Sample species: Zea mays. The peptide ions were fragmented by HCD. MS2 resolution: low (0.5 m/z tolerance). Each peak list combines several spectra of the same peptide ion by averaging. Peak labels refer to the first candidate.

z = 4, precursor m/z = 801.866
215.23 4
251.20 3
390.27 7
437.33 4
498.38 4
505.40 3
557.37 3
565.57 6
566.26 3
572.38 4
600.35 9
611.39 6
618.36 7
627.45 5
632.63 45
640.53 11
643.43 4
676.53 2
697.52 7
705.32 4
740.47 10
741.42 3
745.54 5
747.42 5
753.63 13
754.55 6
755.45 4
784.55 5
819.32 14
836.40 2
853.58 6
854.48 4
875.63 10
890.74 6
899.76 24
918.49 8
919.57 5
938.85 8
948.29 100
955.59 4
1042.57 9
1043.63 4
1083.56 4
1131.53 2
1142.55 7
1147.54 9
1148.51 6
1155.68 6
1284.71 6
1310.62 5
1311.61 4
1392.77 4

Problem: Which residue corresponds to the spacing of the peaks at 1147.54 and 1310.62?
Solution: Observed 163.08, residue mass 163.06, matched to tyrosine (Y).

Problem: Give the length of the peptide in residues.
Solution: Its length is 28 residues.

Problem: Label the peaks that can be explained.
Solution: 390.27 = y3 | 600.35 = y16+++ or b5-H2O | 618.36 = b5 | 632.63 = y17+++ | 705.32 = b6 | 753.63 = y6 | 754.55 = y6 iso1 | 819.32 = b7 | 899.76 = y16++ | 918.49 = b8 | 919.57 = b8 iso1 | 948.29 = y17++ | 955.59 = y8 | 1042.57 = y9 | 1043.63 = y9 iso1 | 1147.54 = b10 | 1148.51 = b10 iso1 | 1155.68 = y10 | 1284.71 = y11 | 1310.62 = b11 | 1311.61 = b11 iso1

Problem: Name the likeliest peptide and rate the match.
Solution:
* EHM[+15.9949]GFSNVNDYPPSDTLELSSDHLIENK	99%

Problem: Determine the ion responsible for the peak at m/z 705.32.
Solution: m/z 705.32: b6, the first 6 residues (EHMGFS), charge 1+.

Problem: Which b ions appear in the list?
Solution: b5, b6, b7, b8, b10 and b11.

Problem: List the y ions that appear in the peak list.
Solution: y3, y6, y8, y9, y10, y11, y16 and y17.

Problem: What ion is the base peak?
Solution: For m/z 948.29, the assignment is y17++: the last 17 residues (PPSDTLELSSDHLIENK), charge 2+.